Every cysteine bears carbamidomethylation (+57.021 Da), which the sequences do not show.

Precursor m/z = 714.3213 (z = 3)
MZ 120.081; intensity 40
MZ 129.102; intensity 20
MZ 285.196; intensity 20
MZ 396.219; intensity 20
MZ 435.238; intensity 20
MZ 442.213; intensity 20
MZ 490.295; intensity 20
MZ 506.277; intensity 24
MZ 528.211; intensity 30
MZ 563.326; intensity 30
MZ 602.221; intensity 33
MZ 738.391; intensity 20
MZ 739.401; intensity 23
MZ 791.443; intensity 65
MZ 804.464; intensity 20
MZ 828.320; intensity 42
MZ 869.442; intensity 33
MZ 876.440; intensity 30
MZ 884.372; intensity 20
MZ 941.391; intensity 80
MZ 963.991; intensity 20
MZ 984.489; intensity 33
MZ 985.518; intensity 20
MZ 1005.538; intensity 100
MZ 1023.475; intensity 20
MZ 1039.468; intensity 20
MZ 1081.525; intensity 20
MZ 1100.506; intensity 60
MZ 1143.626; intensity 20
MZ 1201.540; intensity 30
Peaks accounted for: y4 490.30, y6 +TF 738.39, y7 +M 869.44, y8 +D 984.49, b5 602.22, b7 +PE 828.32, b8 +L 941.39, y1-18 129.10, imm(F) 120.08
Peptide candidates:
  DFSHDPELTDDMTFLTEK | 90%
Precursor mass error: +5.3 ppm
Cleavages seen: 7 of 17
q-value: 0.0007
Protein: V-type proton ATPase subunit H (D915_006385, A0A4E0QXI5)
Protein positions: 314-331

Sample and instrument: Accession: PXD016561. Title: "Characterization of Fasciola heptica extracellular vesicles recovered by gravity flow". Sampled organism(s): Fasciola hepatica. Sample details: material: extracellular vesicles from excretory-secretory products; time: adult stage, 5 h culture; extract: gravity flow dialysis isolation. Enzyme used for proteolysis: trypsin.